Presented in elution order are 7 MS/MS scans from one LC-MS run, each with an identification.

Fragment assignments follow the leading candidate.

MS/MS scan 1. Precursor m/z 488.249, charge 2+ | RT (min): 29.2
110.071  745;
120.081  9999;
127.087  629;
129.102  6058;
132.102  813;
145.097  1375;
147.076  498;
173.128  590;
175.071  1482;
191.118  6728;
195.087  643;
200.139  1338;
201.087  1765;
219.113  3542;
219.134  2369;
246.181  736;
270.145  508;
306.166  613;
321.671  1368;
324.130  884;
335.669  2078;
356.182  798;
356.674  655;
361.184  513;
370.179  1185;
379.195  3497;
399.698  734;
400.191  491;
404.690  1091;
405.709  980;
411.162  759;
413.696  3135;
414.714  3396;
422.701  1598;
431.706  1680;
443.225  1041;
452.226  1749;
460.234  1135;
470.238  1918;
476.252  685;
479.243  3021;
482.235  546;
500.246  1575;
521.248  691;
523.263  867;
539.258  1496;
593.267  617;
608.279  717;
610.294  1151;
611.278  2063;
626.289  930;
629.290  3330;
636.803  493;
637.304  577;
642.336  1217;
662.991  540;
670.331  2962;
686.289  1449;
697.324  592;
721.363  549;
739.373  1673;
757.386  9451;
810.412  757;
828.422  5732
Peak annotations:
132.102: y1 +L
219.134: y2 +S
306.166: y3 +S
443.225: y4 +H
500.246: y5 +G
629.290: y6 +E
757.386: y7 +K
379.195: y7++
828.422: y8 +A
414.714: y8++
219.113: b2 +FA
476.252: b4 +KE
670.331: b6 +GH
335.669: b6++
422.701: b8++ +SS
482.235: y5-H2O
611.278: y6-H2O
739.373: y7-H2O
810.412: y8-H2O
405.709: y8-H2O++
370.179: b7-H2O++
413.696: b8-H2O++
191.118: a2
642.336: a6
479.243: precursor-H2O++
147.076: internal SS-CO
175.071: internal SS
195.087: internal GH
200.139: internal AK
324.130: internal EGH
411.162: internal EGHS
452.226: internal KEGH
110.071: H immonium
120.081: F immonium
Possible sequences: {"FAKEGHSSL": 0.99}
PTMs: none

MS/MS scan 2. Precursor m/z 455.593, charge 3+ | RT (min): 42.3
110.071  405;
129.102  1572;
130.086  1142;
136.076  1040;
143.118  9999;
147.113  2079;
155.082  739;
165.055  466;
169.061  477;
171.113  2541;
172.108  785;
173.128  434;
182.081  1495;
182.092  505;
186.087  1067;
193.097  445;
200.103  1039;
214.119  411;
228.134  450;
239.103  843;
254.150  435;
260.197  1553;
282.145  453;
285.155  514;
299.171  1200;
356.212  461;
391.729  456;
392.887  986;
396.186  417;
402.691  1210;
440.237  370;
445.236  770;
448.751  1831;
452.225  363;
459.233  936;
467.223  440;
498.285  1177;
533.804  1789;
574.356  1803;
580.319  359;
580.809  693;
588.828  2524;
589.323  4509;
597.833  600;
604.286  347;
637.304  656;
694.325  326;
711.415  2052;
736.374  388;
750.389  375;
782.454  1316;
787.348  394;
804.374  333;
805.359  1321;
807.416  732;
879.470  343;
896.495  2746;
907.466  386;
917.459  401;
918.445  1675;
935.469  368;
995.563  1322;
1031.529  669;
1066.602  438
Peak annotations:
147.113: y1 +K
260.197: y2 +L
574.356: y5 +SNI
711.415: y6 +H
356.212: y6++
782.454: y7 +A
391.729: y7++
896.495: y8 +N
448.751: y8++
995.563: y9 +V
498.285: y9++
1066.602: y10 +A
533.804: y10++
597.833: y11++ +Q
171.113: b2 +AV
299.171: b3 +Q
129.102: y1-H2O
130.086: y1-NH3
879.470: y8-NH3
440.237: y8-NH3++
588.828: y11-H2O++
589.323: y11-NH3++
282.145: b3-NH3
143.118: a2
172.108: internal QA-CO
186.087: internal NA
200.103: internal QA
214.119: internal VN
228.134: internal VQ
285.155: internal AVN
452.225: internal HSNI
110.071: H immonium
Possible sequences: {"AVQAVNAHSNILK": 0.99}
PTMs: none

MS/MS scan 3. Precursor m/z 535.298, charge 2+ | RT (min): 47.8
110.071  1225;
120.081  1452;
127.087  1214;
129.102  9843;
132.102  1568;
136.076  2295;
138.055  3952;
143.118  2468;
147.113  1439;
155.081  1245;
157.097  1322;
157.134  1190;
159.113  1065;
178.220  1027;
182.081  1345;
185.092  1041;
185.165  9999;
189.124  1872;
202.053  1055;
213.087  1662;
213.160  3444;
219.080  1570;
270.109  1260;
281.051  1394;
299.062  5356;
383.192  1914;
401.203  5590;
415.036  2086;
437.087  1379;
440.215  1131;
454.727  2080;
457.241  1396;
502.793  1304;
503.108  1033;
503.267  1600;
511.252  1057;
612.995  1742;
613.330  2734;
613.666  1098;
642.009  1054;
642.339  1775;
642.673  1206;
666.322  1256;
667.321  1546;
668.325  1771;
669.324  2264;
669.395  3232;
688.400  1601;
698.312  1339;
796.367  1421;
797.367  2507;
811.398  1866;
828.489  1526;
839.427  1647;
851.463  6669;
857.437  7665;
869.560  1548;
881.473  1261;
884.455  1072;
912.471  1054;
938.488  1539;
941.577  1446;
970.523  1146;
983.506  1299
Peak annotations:
132.102: y1 +L
189.124: y2 +G
401.203: y4 +PD
857.437: y8
970.523: y9 +I
213.160: b2 +VI
669.395: b6
881.473: b8 +PD
938.488: b9 +G
383.192: y4-H2O
511.252: y5-H2O
839.427: y8-H2O
185.165: a2
270.109: internal PDG
457.241: internal KAEQ
Possible sequences: {"VIKAEQPDGL": 0.99}
PTMs: none

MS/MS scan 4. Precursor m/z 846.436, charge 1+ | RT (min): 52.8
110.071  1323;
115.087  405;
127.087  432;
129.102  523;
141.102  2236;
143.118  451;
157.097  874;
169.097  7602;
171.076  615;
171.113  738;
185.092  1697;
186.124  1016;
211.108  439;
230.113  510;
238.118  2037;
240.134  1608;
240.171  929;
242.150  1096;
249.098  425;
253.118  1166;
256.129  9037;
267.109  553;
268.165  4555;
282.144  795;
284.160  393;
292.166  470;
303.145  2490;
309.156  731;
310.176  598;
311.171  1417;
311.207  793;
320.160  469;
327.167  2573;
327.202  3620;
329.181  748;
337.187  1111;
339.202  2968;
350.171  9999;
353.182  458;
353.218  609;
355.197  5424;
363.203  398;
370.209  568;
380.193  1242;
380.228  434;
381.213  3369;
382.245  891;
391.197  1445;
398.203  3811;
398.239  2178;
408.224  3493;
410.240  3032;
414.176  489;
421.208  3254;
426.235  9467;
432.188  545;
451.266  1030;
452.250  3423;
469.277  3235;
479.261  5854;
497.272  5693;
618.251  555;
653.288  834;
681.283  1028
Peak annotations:
253.118: y2 +AY
350.171: y3 +P
421.208: y4 +A
185.092: b2 +SP
256.129: b3 +A
355.197: b4 +V
426.235: b5 +A
497.272: b6 +A
337.187: b4-H2O
408.224: b5-H2O
479.261: b6-H2O
157.097: a2
327.202: a4
398.239: a5
469.277: a6
141.102: internal PA-CO
143.118: internal AV-CO
169.097: internal PA
171.113: internal AV
240.134: internal AAP
242.150: internal AVA
268.165: internal PAV
311.171: internal AAPA
339.202: internal PAVA
410.240: internal PAVAA
Possible sequences: {"SPAVAAPAY": 0.99}
PTMs: none

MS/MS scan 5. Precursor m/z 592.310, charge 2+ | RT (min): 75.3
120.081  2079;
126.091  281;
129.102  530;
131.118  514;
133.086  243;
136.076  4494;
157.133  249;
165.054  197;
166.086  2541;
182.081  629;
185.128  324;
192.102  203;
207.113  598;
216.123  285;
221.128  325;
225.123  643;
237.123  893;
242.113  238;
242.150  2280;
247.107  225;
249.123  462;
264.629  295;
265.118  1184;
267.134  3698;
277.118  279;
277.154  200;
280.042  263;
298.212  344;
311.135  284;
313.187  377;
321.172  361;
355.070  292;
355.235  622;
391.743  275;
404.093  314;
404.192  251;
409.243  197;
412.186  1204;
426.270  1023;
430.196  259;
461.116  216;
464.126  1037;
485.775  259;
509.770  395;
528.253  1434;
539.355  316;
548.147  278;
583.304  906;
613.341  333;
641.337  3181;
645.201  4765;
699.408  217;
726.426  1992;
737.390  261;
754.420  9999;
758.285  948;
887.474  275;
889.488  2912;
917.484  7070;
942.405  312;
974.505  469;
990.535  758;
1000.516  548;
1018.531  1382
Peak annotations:
166.086: y1 +F
267.134: y2 +T
430.196: y3 +Y
528.253: b4
264.629: b4++
641.337: b5 +L
321.172: b5++
754.420: b6 +L
917.484: b7 +Y
1018.531: b8 +T
509.770: b8++
249.123: y2-H2O
412.186: y3-H2O
737.390: b6-NH3
1000.516: b8-H2O
613.341: a5
726.426: a6
889.488: a7
990.535: a8
583.304: precursor-H2O++
237.123: internal YT-CO
247.107: internal YT-H2O
265.118: internal YT
277.154: internal LY
120.081: F immonium
136.076: Y immonium
Possible sequences: {"RQNELLYTF": 0.99}
PTMs: none

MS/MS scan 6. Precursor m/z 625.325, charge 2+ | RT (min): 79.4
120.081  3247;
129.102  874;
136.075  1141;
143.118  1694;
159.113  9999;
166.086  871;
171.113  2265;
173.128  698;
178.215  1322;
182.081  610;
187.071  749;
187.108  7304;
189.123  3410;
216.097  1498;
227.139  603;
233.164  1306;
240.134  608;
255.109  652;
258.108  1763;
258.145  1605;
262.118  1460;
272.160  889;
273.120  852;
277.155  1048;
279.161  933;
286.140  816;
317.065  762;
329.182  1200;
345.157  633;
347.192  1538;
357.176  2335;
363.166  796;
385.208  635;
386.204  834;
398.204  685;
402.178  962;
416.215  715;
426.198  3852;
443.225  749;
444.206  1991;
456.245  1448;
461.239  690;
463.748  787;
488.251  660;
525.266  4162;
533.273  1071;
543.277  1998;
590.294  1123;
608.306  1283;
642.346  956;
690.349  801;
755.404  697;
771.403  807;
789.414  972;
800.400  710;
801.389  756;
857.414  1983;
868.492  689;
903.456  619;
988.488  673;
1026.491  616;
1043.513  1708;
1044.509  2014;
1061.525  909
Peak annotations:
189.123: y2 +LG
347.192: y4 +TG
461.239: y5 +N
608.306: y6 +F
187.108: b2 +SV
258.145: b3 +A
444.206: b5 +GE
543.277: b6 +V
642.346: b7 +V
789.414: b8 +F
903.456: b9 +N
1061.525: b11 +TG
171.113: y2-H2O
329.182: y4-H2O
443.225: y5-H2O
590.294: y6-H2O
690.349: y7-NH3
240.134: b3-H2O
426.198: b5-H2O
525.266: b6-H2O
771.403: b8-H2O
1043.513: b11-H2O
1044.509: b11-NH3
159.113: a2
416.215: a5
187.071: internal GE
216.097: internal NT
255.109: internal NTG-H2O
258.108: internal AGE
262.118: internal FN
272.160: internal TGL
273.120: internal NTG
286.140: internal GEV
345.157: internal FNT-H2O
357.176: internal VAGE
363.166: internal FNT
385.208: internal GEVV
386.204: internal NTGL
120.081: F immonium
Possible sequences: {"SVAGEVVFNTGLG": 0.99}
PTMs: none

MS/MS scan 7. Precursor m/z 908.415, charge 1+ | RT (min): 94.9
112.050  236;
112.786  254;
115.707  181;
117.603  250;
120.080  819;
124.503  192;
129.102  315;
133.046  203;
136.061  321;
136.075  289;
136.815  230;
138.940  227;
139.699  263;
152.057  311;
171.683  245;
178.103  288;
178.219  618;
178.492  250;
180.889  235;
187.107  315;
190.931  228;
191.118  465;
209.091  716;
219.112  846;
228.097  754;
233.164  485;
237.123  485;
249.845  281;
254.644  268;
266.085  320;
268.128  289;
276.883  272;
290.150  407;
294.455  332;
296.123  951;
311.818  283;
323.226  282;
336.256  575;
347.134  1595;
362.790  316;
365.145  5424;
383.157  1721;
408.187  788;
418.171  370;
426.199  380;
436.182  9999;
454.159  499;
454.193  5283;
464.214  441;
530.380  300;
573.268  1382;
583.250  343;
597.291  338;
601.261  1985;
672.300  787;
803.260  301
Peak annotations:
237.123: y2 +AF
209.091: b2 +[-17.0265]-QP
296.123: b3 +S
383.157: b4 +S
454.193: b5 +A
601.261: b6 +F
672.300: b7 +A
219.112: y2-H2O
290.150: y3-H2O
365.145: b4-H2O
436.182: b5-H2O
583.250: b6-H2O
268.128: a3
426.199: a5
573.268: a6
120.080: F immonium
Possible sequences: {"[-17.0265]-QPSSAFAAF": 0.99}
PTMs: cyclisation to pyroglutamate on the N-terminus

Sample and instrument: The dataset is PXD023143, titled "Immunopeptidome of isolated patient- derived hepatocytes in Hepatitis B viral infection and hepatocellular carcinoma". The sample originates from Homo sapiens. Sample conditions: extract: HLA-I bound peptides (immunoprecipitation). Take into account that no protease digestion was applied to these peptides. Instrument: Orbitrap Fusion Lumos (fragmentation by HCD).